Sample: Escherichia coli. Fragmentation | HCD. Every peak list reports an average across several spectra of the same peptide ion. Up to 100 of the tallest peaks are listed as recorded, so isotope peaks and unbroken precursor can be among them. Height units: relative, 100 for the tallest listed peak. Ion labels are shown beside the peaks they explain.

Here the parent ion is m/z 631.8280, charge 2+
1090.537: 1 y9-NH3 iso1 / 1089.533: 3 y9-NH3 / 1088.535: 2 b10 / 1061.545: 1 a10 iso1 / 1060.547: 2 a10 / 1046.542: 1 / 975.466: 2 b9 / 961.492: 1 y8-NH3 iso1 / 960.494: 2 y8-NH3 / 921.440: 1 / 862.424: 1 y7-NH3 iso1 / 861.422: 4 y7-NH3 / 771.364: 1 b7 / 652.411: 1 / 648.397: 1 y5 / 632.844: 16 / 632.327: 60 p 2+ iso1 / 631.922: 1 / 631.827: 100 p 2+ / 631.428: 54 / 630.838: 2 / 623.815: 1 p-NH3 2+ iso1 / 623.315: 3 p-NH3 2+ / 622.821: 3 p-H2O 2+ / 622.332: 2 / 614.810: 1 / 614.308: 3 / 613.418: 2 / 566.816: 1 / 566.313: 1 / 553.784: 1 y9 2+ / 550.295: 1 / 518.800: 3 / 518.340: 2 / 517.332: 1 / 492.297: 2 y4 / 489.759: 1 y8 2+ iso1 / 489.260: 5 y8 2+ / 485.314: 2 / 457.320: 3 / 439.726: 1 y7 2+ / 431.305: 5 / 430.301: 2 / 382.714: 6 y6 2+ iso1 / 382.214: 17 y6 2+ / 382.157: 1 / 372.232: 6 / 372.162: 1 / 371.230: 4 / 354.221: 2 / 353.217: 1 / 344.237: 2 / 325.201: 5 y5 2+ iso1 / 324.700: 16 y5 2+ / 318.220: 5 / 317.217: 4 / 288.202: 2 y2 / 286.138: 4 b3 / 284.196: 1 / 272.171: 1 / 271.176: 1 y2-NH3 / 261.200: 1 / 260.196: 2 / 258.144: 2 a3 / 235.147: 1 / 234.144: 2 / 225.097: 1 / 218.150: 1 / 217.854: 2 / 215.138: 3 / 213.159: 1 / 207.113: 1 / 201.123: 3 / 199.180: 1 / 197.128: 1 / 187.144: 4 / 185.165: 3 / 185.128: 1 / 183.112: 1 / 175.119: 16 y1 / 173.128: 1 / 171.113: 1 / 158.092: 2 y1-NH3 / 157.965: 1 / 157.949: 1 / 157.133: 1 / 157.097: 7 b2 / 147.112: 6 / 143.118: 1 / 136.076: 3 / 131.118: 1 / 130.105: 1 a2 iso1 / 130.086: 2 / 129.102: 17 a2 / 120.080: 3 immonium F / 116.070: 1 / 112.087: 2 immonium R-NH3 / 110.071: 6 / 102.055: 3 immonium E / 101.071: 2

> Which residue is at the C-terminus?
Arginine (R).

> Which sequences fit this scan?
GVEVDDRGFIR
Certainty: 99%
Competing matches: none in contention

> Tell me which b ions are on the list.
b2, b3, b7, b9 and b10.

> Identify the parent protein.
Dihydrolipoyl dehydrogenase (lpdA, P0A9P0), residues 286 to 296.

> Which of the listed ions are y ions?
y1, y2, y4, y5, y6, y7, y8 and y9.